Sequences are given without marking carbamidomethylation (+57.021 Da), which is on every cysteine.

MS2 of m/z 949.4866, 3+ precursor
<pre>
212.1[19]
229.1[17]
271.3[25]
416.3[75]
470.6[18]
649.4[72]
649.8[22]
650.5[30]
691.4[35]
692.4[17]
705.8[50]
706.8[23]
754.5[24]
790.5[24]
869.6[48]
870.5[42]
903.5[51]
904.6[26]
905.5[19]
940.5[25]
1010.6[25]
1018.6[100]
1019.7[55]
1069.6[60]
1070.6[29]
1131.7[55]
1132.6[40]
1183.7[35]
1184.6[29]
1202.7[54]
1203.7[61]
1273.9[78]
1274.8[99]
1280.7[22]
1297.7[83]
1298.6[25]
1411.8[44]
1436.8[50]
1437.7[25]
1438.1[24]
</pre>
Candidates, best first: {"NGVVRVEDAENNLYAAIDLVCDKIR": 0.99}
Mods: only the fixed ones; Chemical formula: C121H200N36O41S; Calculated mass: 2845.4392 Da
Identified fragments: 271.3 -> b3+; 416.3 -> y3+; 649.4 -> b12++; 691.4 -> y5+; 692.4 -> y5+ isotope; 705.8 -> b13++; 754.5 -> b7+; 790.5 -> y6+; 869.6 -> b8+; 903.5 -> y7+; 904.6 -> y7+ isotope; 940.5 -> b9+; 1018.6 -> y8+; 1019.7 -> y8+ isotope; 1069.6 -> b10+; 1070.6 -> b10+ isotope; 1131.7 -> y9+; 1132.6 -> y9+ isotope; 1183.7 -> b11+; 1184.6 -> b11+ isotope; 1202.7 -> y10+; 1273.9 -> y11+; 1297.7 -> b12+; 1298.6 -> b12+ isotope; 1436.8 -> y12+; 1437.7 -> y12+ isotope

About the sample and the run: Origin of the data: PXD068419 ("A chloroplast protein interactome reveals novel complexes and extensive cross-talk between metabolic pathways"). The sample is from Chlamydomonas reinhardtii. Conditions of this sample: material: cells; genotype: expressing Venus-3xFLAG-tagged chloroplast protein; treatment: anti-FLAG affinity purification; medium: TP medium, air bubbling, 150 umol photons m-2 s-1 light; extract: FLAG pull-down eluate, in-gel tryptic digest. Cleaved with trypsin. Instrument of acquisition: Orbitrap Fusion Lumos. Fragment m/z values are accurate only to about 0.5.